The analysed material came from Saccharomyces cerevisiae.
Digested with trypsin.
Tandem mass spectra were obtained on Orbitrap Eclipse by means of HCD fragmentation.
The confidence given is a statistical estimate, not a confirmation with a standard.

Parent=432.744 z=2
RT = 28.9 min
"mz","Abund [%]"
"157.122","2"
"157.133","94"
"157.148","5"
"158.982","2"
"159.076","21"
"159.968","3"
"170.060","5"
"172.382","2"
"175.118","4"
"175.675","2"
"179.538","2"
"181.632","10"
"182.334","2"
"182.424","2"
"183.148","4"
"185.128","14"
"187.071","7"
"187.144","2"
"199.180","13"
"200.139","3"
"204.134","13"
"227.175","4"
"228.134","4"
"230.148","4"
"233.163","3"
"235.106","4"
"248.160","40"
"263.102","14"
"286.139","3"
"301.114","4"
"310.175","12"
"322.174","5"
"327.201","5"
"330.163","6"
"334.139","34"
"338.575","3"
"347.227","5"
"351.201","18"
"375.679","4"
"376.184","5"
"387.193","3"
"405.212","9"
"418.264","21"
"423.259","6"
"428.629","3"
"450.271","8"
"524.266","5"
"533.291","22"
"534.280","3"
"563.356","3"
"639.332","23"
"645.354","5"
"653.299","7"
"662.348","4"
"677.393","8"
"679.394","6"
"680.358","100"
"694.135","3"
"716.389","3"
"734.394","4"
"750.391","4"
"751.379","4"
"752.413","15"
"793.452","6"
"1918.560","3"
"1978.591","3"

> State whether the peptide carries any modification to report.
None.

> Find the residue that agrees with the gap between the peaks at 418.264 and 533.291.
The spacing of 115.027 matches aspartate (D), whose residue mass is 115.027.

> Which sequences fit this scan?
AIFDAVTK
Reliability: 99%
Other candidates: none in contention

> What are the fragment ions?
y2+ = 248.160; y3+ = 347.227; y4+ = 418.264; y5+ = 533.291; y6+ = 680.358; b2+ = 185.128; y2-H2O+ = 230.148; y6-H2O+ = 662.348; a2+ = 157.133; int(FD-CO) = 235.106; int(FD) = 263.102; int(DAV) = 286.139; int(FDA) = 334.139; int(IFD) = 376.184
Probably mixed in: DANLVFGK [z=2] - b2+ = 187.071; y2+ = 204.134; b3+ = 301.114; y3+ = 351.201; y4+ = 450.271; y5+ = 563.356; y6+ = 677.393